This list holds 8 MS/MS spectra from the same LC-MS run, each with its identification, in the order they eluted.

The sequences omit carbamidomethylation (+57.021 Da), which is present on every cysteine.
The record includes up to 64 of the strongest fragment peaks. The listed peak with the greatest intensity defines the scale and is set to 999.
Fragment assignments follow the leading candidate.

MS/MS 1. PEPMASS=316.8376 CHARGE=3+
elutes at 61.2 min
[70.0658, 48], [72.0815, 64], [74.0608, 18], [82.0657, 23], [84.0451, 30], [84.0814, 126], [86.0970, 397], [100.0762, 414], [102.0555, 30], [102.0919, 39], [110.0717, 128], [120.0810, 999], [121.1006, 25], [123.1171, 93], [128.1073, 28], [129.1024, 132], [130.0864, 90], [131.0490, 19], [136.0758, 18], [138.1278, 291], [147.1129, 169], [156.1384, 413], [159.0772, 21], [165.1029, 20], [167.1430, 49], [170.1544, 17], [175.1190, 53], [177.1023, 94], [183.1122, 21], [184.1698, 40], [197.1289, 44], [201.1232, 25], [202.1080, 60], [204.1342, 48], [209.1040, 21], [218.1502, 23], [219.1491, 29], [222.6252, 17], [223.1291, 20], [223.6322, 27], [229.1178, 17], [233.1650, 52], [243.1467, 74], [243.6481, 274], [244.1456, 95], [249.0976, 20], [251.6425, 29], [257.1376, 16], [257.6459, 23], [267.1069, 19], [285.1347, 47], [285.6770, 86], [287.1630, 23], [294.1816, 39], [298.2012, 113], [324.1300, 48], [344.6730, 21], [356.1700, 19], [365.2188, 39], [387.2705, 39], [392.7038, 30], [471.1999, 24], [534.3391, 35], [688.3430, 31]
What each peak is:
y1 +K: 147.11
y1++: 74.06
y2 +A: 218.15
y3 +F: 365.22
y3++: 183.11
y4++ +H: 251.64
y5++ +A: 287.16
y6 +D: 688.34
y6++: 344.67
y1-H2O: 129.10
y1-NH3: 130.09
y2-NH3: 201.12
y7-NH3++: 392.70
b2-H2O: 243.15
a2: 233.17
int DAH: 324.13
int AHF: 356.17
int DAHF: 471.20
Imm-K-NH3: 84.08
Imm-L/I: 86.10
Imm-H: 110.07
Imm-F: 120.08
Peptide matches:
- FLDAHFAK [very strong]
Molecular formula: C46H65N11O11
Order not shown by the fragments: F1-L2

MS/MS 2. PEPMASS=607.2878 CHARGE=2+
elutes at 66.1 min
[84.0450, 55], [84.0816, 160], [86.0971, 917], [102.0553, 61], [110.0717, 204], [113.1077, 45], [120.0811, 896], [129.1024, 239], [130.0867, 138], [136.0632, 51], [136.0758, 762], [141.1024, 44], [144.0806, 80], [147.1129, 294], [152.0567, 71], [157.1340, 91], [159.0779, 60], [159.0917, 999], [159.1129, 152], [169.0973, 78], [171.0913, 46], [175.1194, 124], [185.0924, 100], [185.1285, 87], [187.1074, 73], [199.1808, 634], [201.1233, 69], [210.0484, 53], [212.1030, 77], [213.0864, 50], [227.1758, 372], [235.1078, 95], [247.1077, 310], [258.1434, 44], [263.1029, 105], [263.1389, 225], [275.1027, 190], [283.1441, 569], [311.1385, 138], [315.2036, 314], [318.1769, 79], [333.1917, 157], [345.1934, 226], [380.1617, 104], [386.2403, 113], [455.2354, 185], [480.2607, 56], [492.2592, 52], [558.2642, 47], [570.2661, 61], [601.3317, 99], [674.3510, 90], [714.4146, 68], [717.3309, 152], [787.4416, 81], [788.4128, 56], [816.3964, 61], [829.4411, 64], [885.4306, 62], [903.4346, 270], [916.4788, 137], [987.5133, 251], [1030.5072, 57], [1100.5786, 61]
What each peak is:
y1 +K: 147.11
y3 +GN: 318.18
y4 +H: 455.24
y5 +D: 570.27
y6 +F: 717.33
y7 +V: 816.40
y8 +S: 903.43
b2 +FY: 311.14
y1-H2O: 129.10
y1-NH3: 130.09
b3-H2O: 380.16
a2: 283.14
Imm-K-NH3: 84.08
Imm-H: 110.07
Imm-F: 120.08
Imm-Y: 136.08
Peptide matches:
- FYSVFDHGNK [very strong]
Molecular formula: C57H76N14O16
Order not shown by the fragments: F1-Y2, G8-N9
Looks chimeric with: ILASDLSQAPAK, 2+, precursor 607.34. Ions: b2 227.18, y3 315.20, y4 386.24, y6 601.33, y7 714.41, y8 829.44, y9 916.48, y10 987.51

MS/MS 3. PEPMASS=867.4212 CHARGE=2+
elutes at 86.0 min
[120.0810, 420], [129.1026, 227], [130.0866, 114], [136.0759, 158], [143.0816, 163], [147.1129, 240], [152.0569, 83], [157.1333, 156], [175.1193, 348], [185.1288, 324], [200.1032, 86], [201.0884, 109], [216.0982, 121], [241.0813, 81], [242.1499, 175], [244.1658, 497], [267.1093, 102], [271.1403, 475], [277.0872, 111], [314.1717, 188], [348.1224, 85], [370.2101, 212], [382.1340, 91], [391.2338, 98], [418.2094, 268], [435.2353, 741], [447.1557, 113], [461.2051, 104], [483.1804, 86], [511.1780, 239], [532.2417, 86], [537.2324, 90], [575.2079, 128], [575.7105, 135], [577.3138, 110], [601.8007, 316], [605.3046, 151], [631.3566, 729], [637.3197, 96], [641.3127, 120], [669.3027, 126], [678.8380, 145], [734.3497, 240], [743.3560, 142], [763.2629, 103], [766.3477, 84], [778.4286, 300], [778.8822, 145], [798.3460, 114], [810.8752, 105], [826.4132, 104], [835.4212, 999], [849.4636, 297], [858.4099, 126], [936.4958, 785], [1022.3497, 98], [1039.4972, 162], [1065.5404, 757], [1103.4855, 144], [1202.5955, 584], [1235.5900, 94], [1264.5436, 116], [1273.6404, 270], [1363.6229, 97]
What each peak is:
y1 +R: 175.12
y3 +PY: 435.24
y5 +PV: 631.36
y6 +F: 778.43
y7 +A: 849.46
y8 +S: 936.50
y9 +E: 1065.54
y10 +H: 1202.60
y10++: 601.80
y11 +A: 1273.64
y11++: 637.32
y14++ +AEM(+15.99): 810.88
b2 +LA: 185.13
b3 +E: 314.17
b4 +M(+15.99): 461.21
b5 +A: 532.24
b6 +H: 669.30
b7 +E: 798.35
b10 +SAF: 1103.49
y3-NH3: 418.21
y13-H2O++: 766.35
y14-CH4SO++: 778.88
b6-CH4SO: 605.30
b7-CH4SO: 734.35
a2: 157.13
a6: 641.31
prec-CH4SO++: 835.42
prec-H2O++: 858.41
int AE: 201.09
int HE: 267.11
int EM(+15.99): 277.09
int AEM(+15.99): 348.12
Imm-F: 120.08
Imm-Y: 136.08
Peptide matches:
- LAEM(+15.99)AHESAFPVPYR [very strong]
Molecular formula: C78H116N20O23S
Order not shown by the fragments: P11-V12, P13-Y14

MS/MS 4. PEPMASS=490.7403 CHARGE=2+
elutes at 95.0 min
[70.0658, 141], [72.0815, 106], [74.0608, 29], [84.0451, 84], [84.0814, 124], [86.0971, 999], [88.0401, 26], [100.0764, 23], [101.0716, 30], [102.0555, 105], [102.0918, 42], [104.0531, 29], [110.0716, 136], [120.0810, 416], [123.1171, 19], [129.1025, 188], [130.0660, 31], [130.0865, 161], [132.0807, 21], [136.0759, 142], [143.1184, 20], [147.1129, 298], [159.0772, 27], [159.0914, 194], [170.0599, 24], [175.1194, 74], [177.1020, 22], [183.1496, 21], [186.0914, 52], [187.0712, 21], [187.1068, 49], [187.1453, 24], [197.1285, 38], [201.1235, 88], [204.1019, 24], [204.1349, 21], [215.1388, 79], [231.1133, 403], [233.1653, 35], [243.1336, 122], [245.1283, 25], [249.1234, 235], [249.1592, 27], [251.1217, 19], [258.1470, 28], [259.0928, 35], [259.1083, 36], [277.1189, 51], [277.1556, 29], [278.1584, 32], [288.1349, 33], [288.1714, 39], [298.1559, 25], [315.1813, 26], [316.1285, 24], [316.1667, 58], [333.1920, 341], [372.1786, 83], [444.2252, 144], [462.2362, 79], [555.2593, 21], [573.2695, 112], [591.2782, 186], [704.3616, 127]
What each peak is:
y1 +K: 147.11
y2 +W: 333.19
y3 +E: 462.24
y4 +E: 591.28
y5 +L: 704.36
b2 +EF: 277.12
y1-H2O: 129.10
y1-NH3: 130.09
y2-H2O: 315.18
y2-NH3: 316.17
y3-H2O: 444.23
y4-H2O: 573.27
b2-H2O: 259.11
a1: 102.06
a2: 249.12
int LE-CO: 215.14
int LE: 243.13
int EE: 259.09
int EW-CO: 288.13
int EW: 316.13
int LEE: 372.18
Imm-E-H2O: 84.05
Imm-K-NH3: 84.08
Imm-L/I: 86.10
Imm-F: 120.08
Imm-W: 159.09
Peptide matches:
- EFLEEWK [very strong]
Molecular formula: C47H65N9O14
Order not shown by the fragments: E1-F2

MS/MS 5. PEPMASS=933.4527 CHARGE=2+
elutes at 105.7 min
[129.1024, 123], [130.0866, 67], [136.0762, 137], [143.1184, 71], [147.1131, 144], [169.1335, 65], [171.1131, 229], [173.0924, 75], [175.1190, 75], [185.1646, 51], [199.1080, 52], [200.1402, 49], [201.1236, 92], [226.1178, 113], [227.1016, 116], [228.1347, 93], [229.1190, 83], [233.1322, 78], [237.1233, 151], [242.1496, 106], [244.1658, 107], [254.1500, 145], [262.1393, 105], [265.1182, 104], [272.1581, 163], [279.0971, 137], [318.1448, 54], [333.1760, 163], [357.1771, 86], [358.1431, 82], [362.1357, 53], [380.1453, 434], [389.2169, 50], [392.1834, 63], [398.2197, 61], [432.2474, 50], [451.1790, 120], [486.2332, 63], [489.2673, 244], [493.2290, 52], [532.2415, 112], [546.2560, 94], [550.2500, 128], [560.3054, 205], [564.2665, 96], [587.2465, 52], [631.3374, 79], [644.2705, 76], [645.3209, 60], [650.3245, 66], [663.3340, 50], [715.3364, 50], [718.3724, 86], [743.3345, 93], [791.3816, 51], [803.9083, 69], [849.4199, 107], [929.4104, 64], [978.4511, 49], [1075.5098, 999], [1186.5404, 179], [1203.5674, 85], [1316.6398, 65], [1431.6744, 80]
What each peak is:
y1 +K: 147.11
y2 +D: 262.14
y3 +A: 333.18
y4 +V: 432.25
y5 +G: 489.27
y6 +A: 560.31
y7 +A: 631.34
y8 +S: 718.37
y9 +M: 849.42
y10 +E: 978.45
y11 +P: 1075.51
y12 +Q: 1203.57
y13 +L: 1316.64
y14 +D: 1431.67
b2 +VA: 171.11
b3 +T: 272.16
b5 +YD: 550.25
b6 +L: 663.33
b7 +Q: 791.38
y1-H2O: 129.10
y1-NH3: 130.09
y12-NH3: 1186.54
y13-NH3++: 650.32
b3-H2O: 254.15
b5-H2O: 532.24
b6-H2O: 645.32
a2: 143.12
a3: 244.17
int AT: 173.09
int PE-CO: 199.11
int DL-CO: 201.12
int QP: 226.12
int PE: 227.10
int AGV: 228.13
int DL: 229.12
int TY-CO: 237.12
int LQ: 242.15
int TY: 265.12
int YD: 279.10
int DLQ: 357.18
int PEM: 358.14
int TYD-H2O: 362.14
int TYD: 380.15
int YDL: 392.18
int ATYD: 451.18
int TYDL: 493.23
int PEMSAA: 587.25
Imm-Y: 136.08
Peptide matches:
- VATYDLQPEMSAAGVADK [very strong]
Molecular formula: C80H128N20O29S
Order not shown by the fragments: V1-A2

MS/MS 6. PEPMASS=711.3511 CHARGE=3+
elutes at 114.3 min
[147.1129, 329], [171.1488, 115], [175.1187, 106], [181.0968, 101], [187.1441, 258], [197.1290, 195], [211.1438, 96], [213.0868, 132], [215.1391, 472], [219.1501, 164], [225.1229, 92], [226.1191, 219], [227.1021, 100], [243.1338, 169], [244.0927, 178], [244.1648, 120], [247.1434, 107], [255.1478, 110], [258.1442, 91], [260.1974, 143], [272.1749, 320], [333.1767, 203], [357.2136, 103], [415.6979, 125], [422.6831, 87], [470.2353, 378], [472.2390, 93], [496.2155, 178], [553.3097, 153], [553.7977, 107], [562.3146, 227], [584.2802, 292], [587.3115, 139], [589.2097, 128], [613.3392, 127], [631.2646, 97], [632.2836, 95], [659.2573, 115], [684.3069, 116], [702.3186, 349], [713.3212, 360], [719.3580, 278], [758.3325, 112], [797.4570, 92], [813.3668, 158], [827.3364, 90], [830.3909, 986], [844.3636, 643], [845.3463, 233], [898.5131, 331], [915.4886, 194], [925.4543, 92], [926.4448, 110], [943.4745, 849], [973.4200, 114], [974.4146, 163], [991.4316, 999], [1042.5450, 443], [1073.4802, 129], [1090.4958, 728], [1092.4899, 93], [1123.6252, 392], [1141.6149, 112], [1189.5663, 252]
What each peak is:
y1 +K: 147.11
y3 +GE: 333.18
y4 +H: 470.24
y5 +N: 584.28
y6 +E: 713.32
y7 +M: 844.36
y7++: 422.68
y8 +F: 991.43
y8++: 496.22
y9 +V: 1090.50
y10 +V: 1189.57
b3 +KID: 357.21
b5 +TE: 587.31
b7 +DQ: 830.39
b7++: 415.70
b8 +L: 943.47
b8++: 472.24
b9 +V: 1042.55
b10 +V: 1141.61
y2-H2O: 258.14
y7-NH3: 827.34
y8-H2O: 973.42
y8-NH3: 974.41
y9-NH3: 1073.48
b7-NH3: 813.37
b8-H2O: 925.45
b8-NH3: 926.44
int VF-CO: 219.15
int DQ: 244.09
int VF: 247.14
Peptide matches:
- KIDTEDQLVVFMENHGEK [very strong]
Molecular formula: C92H146N24O32S
Order not shown by the fragments: K1-D3, T4-E5, D6-Q7, G16-E17

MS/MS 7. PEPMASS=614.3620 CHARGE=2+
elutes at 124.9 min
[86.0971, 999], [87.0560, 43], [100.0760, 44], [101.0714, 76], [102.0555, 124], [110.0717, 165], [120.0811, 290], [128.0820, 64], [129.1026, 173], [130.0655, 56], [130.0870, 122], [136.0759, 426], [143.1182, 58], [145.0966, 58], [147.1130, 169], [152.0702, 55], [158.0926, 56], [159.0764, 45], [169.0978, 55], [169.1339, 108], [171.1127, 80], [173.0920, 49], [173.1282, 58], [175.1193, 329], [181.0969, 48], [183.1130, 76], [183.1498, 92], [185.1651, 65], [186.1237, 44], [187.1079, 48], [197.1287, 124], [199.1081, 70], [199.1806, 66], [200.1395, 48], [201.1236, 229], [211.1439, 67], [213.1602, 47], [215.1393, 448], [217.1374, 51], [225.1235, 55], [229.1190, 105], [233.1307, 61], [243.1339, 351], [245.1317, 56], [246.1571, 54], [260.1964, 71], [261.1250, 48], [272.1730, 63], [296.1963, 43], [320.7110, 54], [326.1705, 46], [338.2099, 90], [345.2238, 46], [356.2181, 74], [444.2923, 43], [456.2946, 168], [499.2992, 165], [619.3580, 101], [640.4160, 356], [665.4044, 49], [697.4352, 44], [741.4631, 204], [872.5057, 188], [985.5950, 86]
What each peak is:
y1 +R: 175.12
y2 +A: 246.16
y3 +V: 345.22
y4 +V: 444.29
y6 +PV: 640.42
y6++: 320.71
y7 +T: 741.46
y8 +M: 872.51
y9 +L: 985.60
b2 +EL: 243.13
b3 +L: 356.22
y1-NH3: 158.09
b2-H2O: 225.12
b3-H2O: 338.21
a1: 102.06
a2: 215.14
int VA-CO: 143.12
int PV-CO: 169.13
int VA: 171.11
int TP-H2O: 181.10
int PV: 197.13
int TP: 199.11
int LM-CO: 217.14
int LM: 245.13
int PVV: 296.20
Imm-L/I: 86.10
Peptide matches:
- ELLMTPVVVAR [very strong]
Molecular formula: C55H98N14O15S
Order not shown by the fragments: E1-L2, P6-V7

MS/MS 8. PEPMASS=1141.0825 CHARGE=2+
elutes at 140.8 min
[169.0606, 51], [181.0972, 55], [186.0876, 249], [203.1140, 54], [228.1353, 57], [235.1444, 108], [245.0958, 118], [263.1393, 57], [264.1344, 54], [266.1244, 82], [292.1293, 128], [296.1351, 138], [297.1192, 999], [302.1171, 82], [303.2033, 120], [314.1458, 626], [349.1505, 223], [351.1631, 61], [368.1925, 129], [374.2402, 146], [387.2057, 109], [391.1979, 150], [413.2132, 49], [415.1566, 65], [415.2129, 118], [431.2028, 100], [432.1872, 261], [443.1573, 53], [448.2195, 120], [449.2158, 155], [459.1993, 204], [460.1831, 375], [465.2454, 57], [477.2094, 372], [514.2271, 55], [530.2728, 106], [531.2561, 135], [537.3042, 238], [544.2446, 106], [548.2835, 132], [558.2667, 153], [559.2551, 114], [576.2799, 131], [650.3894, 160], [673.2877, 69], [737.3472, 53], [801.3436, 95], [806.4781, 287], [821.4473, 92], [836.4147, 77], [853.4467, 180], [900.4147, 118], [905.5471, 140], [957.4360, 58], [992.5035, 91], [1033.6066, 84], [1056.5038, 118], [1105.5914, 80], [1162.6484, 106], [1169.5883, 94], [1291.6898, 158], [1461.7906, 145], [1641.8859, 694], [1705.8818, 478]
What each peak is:
y3 +GVK: 303.20
y4 +A: 374.24
y5 +Y: 537.30
y6 +I: 650.39
y8 +GV: 806.48
y9 +V: 905.55
y10 +Q: 1033.61
y11 +E: 1162.65
y12 +E: 1291.69
y14 +GI: 1461.79
y16 +PM(+15.99): 1705.88
y16++: 853.45
b2 +QG: 186.09
b3 +Q: 314.15
b4 +Y: 477.21
b5 +V: 576.28
y16-CH4SO: 1641.89
y16-CH4SO++: 821.45
b2-NH3: 169.06
b3-H2O: 296.14
b3-NH3: 297.12
b4-H2O: 459.20
b4-NH3: 460.18
b5-H2O: 558.27
b5-NH3: 559.26
a4: 449.22
a5: 548.28
int QV: 228.14
int YV-CO: 235.14
int PM(+15.99): 245.10
int YV: 263.14
int QY-CO: 264.13
int QY: 292.13
int PM(+15.99)G: 302.12
int GQY: 349.15
int QYV: 391.20
int GQYV: 448.22
int PM(+15.99)GIE: 544.24
int PM(+15.99)GIEE: 673.29
Peptide matches:
- QGQYVPM(+15.99)GIEEQVGVIYAGVK [very strong]
Molecular formula: C102H161N25O32S
Order not shown by the fragments: Q1-G2, P6-M7, G8-I9, G14-V15, G19-K21

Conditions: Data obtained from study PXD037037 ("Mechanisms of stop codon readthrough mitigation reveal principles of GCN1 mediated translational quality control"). Species in the dataset: Caenorhabditis elegans and Homo sapiens. Proteins were digested with trypsin. How were the spectra acquired? On Q Exactive HF, using HCD.